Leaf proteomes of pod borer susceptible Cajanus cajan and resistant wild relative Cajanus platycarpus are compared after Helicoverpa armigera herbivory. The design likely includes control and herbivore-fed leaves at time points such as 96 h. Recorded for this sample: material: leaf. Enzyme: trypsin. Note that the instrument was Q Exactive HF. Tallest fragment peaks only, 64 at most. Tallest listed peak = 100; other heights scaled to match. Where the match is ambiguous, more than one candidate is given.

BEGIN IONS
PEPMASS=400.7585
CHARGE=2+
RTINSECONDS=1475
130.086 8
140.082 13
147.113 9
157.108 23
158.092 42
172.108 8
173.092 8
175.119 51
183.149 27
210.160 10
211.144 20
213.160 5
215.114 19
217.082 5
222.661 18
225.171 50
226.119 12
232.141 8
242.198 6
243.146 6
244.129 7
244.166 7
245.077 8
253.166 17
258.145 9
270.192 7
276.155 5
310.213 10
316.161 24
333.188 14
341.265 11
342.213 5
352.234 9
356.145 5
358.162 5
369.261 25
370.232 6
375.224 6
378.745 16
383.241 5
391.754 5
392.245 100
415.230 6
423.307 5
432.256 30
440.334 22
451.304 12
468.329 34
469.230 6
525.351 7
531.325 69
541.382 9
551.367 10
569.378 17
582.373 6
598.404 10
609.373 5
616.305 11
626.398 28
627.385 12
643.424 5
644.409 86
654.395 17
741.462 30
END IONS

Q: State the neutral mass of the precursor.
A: The value is 799.502 Da, the product of (m/z − 1.00728) and 2.

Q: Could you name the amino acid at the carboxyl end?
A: Arginine (R).

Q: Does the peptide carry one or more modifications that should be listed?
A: Modifications to report: none.

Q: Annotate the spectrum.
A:
- 392.245: precursor-NH3++
- 644.409: y6+
- 531.325: y5+
- 175.119: y1+
- 158.092: y1-NH3+
- 468.329: b4+
- 432.256: y4+
- 626.398: b6+
- 369.261: b3+
- 316.161: y3-NH3+
- 157.108: y1-H2O+
- 440.334: a4+
- 215.114: y2-NH3+
- 253.166: b2-NH3+
- 569.378: b5+
- 333.188: y3+
- 451.304: b4-NH3+
- 627.385: y6-NH3+
- 341.265: a3+
- 598.404: a6+
- 551.367: b5-H2O+
- 352.234: b3-NH3+
- 258.145: int(VTG)
- 541.382: a5+
- 232.141: y2+
- 270.192: b2+
- 415.230: y4-NH3+
- 242.198: a2+
- 609.373: b6-NH3+
- 391.754: precursor-H2O++
- 213.160: int(LV)

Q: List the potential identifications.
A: RLVVTGR
Conf.: secure, 99%
Also possible: none

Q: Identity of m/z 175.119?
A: The annotation at m/z 175.119 is y1+, which stands for the last residue (R), charge 1+.

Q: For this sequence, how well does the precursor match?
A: The expected m/z is 400.7587, making the error -0.5 ppm.